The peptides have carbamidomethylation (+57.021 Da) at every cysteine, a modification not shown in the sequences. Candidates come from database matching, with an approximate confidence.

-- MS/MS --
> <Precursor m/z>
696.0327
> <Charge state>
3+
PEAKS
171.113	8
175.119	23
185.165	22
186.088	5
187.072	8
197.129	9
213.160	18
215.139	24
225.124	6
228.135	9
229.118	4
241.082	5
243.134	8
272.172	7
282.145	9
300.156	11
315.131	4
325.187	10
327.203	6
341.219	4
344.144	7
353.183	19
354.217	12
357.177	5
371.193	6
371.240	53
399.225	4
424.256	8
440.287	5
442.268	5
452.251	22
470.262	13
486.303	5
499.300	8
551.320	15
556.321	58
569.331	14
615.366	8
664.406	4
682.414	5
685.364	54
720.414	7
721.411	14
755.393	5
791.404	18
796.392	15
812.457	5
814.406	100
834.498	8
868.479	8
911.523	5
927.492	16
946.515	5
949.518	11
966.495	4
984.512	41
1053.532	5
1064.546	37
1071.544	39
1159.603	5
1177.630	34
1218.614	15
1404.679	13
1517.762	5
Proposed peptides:
  EIGAVVLGEFSGIEEGQPVR: 99%
Cleavages seen: 16 of 19 | Order taken from the database: E1-I2, G8-E9, P18-V19
Fragment matches:
y7+: 814.406
y5+: 556.321
y6+: 685.364
y3+: 371.240
y9+: 984.512
y10+: 1071.544
a2+: 215.139
y1+: 175.119
b5-H2O+: 452.251
internal VL-CO: 185.165
b4-H2O+: 353.183
internal VL: 213.160
y8+: 927.492
b6-H2O+: 551.320
y11+: 1218.614
y7-H2O+: 796.392
b6+: 569.331
b5+: 470.262
y13+: 1404.679
y3-NH3+: 354.217
b3+: 300.156
internal QPV: 325.187
internal GAV: 228.135
b3-H2O+: 282.145
internal PV: 197.129
y4+: 499.300
b9+: 868.479
internal IG: 171.113
internal GE: 187.072
b2+: 243.134
b2-H2O+: 225.124
b4+: 371.193
internal GAVV: 327.203
internal GQ: 186.088
b12+: 1159.603
b7+: 682.414
a5+: 442.268
y10-H2O+: 1053.532
y14+: 1517.762
internal VLGE: 399.225
internal IGAV: 341.219
b7-H2O+: 664.406
y9-H2O+: 966.495
internal EGQ: 315.131

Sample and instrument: The sample was prepared from Streptomyces rimosus subsp. rimosus. The sample: material: cells. Enzyme used for proteolysis: trypsin. Tandem mass spectra were obtained on Q Exactive HF. Note that fragments of known charge are reported as if singly charged.